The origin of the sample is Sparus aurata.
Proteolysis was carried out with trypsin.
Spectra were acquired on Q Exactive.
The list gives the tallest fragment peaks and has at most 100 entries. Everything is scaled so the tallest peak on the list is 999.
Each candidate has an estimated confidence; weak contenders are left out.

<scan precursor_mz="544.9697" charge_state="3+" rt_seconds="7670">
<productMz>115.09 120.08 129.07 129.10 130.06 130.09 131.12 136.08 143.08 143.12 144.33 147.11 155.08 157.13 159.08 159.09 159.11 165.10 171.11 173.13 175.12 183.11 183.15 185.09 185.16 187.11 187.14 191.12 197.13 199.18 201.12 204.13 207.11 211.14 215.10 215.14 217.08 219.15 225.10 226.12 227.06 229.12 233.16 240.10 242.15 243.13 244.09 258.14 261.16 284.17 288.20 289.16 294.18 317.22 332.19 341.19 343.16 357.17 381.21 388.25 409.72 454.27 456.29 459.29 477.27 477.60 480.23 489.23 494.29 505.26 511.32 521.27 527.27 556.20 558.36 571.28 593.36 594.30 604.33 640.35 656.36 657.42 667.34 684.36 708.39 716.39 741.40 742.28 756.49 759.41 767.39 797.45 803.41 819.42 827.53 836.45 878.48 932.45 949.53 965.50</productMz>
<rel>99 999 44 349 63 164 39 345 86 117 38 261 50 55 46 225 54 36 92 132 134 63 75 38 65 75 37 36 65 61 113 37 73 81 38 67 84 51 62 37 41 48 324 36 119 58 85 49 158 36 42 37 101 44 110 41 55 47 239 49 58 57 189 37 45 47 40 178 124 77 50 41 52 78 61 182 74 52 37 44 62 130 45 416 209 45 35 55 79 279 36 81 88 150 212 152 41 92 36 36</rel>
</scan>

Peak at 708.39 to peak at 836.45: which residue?
The gap amounts to 128.06; the matching residue is glutamine (Q) at residue mass 128.06.

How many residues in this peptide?
15 residues long.

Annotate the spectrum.
120.08  F immonium
129.10  y1-H2O
130.09  y1-NH3
147.11  y1
183.11  b2-NH3
242.15  int AGL
244.09  int DAG
294.18  y2
343.16  int QDV
357.17  int LQD
381.21  y3
409.72  y7-H2O++
477.27  y4-NH3
494.29  y4
571.28  b6
593.36  y5
667.34  b7-NH3
684.36  b7
708.39  y6
797.45  b8
819.42  y7-NH3
836.45  y7
949.53  y8

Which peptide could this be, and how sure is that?
KAQDAGLLQDVISFK
Certainty: very strong

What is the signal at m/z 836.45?
The m/z 836.45 peak is y7, meaning the last 7 residues (QDVISFK), charge 1+.